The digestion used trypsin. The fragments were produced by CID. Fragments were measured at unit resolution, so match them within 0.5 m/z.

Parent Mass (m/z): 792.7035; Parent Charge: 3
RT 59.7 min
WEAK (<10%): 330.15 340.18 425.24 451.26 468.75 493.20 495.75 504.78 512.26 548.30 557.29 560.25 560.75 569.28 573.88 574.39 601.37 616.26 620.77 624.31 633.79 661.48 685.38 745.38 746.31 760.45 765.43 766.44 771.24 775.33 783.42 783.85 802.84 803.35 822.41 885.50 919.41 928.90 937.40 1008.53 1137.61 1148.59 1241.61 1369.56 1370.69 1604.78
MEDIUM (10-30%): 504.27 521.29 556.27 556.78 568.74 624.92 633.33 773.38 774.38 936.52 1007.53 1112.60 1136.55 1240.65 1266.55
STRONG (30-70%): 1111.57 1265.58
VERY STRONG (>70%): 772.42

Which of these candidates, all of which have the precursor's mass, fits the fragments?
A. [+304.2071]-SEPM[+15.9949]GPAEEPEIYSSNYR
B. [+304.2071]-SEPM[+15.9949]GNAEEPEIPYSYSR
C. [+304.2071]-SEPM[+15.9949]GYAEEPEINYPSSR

Choice B ([+304.2071]-SEPM[+15.9949]GNAEEPEIPYSYSR). Matched b and y fragment ions: 6 for A, 19 for B and 4 for C.

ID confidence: 99%
Annotation: 425.24 -> y3, 504.27 -> b7^2 or b2-17, 512.26 -> y4, 521.29 -> b2, 556.27 -> y9^2, 568.74 -> b8^2, 620.77 -> y10^2, 624.31 -> b9-18^2, 633.33 -> b9^2, 685.38 -> y11^2, 765.43 -> b4, 766.44 -> b4 M+1, 772.42 -> y6, 773.38 -> y6 M+1, 802.84 -> b12^2, 822.41 -> b5, 885.50 -> y7, 936.52 -> b6, 937.40 -> b6 M+1, 1007.53 -> b7, 1008.53 -> b7 M+1, 1111.57 -> y9, 1112.60 -> y9 M+1, 1136.55 -> b8, 1137.61 -> b8 M+1, 1240.65 -> y10, 1241.61 -> y10 M+1, 1265.58 -> b9, 1266.55 -> b9 M+1, 1369.56 -> y11, 1370.69 -> y11 M+1, 1604.78 -> b12